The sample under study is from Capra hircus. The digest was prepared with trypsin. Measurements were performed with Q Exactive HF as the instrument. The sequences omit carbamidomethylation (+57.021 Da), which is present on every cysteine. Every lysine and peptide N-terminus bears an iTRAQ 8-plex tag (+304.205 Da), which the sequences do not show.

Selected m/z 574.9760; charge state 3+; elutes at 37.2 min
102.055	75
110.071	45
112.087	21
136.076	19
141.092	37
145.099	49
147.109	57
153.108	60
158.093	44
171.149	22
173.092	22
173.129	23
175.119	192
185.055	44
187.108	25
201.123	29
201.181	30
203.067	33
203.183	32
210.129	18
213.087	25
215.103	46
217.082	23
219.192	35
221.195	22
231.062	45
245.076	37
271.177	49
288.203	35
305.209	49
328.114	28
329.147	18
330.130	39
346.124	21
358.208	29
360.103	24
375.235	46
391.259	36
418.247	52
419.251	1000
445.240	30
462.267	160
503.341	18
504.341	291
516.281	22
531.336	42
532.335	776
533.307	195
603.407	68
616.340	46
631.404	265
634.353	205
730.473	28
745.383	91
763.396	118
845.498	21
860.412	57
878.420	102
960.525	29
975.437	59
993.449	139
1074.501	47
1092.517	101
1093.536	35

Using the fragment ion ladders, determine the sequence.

The precursor appears at m/z 574.9760 with charge 3+; its neutral mass is 1721.906 Da.

The y ladder begins at 19.018 (water plus a proton) and is read from the C-terminus:
y1 175.119: +156.101 = R
y2 288.203: +113.084 = L/I
y3 375.235: +87.032 = S
y4 462.267: +87.032 = S
y5 533.307: +71.040 = A
y6 634.353: +101.046 = T
y7 763.396: +129.043 = E
y8 878.420: +115.024 = D
y9 993.449: +115.029 = D
y10 1092.517: +99.068 = V
Whole peptide (MH+) minus the last y ion: 630.40 = a stretch of undetermined residues

b ladder, starting at 1.007 for a proton, read from the N-terminus:
b1 419.251: +418.244 = N with the terminal +304.21
b2 532.335: +113.084 = L/I
b3 631.404: +99.069 = V
b4 730.473: +99.069 = V
b5 845.498: +115.025 = D
b6 960.525: +115.027 = D

Peptide matched to the spectrum: NLVVDDETASSLR, computed mass 1721.910 Da. Note that the steps do not separate L from I.

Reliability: 99%
Matched peaks: 102.055 = imm(E); 112.087 = imm(R-17); 145.099 = internal TA-28; 158.093 = y(1)-17; 173.092 = internal TA; 173.129 = internal SL-28; 175.119 = y(1); 187.108 = internal VD-28; 201.123 = internal SL; 203.067 = internal DD-28; 215.103 = internal VD; 217.082 = internal DE-28; 231.062 = internal DD; 245.076 = internal DE; 271.177 = y(2)-17; 288.203 = y(2); 328.114 = internal DET-18; 330.130 = internal VDD; 346.124 = internal DET; 358.208 = y(3)-17; 360.103 = internal DDE; 375.235 = y(3); 391.259 = a(1); 419.251 = b(1); 445.240 = y(4)-17; 462.267 = y(4); 504.341 = a(2); 516.281 = y(5)-17; 532.335 = b(2); 533.307 = y(5); 603.407 = a(3); 616.340 = y(6)-18; 631.404 = b(3); 634.353 = y(6); 730.473 = b(4); 745.383 = y(7)-18; 763.396 = y(7); 845.498 = b(5); 860.412 = y(8)-18; 878.420 = y(8); 960.525 = b(6); 975.437 = y(9)-18; 993.449 = y(9); 1074.501 = y(10)-18; 1092.517 = y(10)